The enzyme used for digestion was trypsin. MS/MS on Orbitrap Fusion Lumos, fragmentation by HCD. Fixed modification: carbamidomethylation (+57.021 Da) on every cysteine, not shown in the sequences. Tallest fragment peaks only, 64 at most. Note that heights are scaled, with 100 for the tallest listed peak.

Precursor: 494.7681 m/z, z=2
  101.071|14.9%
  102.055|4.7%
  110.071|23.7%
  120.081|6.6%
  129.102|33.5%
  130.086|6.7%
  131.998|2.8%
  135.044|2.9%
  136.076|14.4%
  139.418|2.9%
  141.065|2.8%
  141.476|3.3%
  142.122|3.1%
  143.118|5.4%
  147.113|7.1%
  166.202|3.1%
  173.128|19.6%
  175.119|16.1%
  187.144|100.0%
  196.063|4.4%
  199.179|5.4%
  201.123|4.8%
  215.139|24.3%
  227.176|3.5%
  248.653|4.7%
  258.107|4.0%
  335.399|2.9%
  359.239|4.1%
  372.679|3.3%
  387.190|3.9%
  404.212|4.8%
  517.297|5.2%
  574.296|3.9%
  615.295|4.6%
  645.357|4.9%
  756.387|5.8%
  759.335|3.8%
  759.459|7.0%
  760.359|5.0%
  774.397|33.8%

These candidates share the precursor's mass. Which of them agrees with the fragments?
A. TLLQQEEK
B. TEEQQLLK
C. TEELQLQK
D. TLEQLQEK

Option D, TLEQLQEK. Totals of matched b and y ions: 3 for A, 1 for B, 1 for C and 6 for D.

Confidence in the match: almost certain, 99%
Matched peaks: 101.071 = Imm-Q, 102.055 = Imm-E, 129.102 = y1-H2O, 130.086 = y1-NH3, 147.113 = y1, 187.144 = a2, 215.139 = b2, 258.107 = EQ internal, 387.190 = y3-NH3, 404.212 = y3, 517.297 = y4, 645.357 = y5, 756.387 = y6-H2O, 774.397 = y6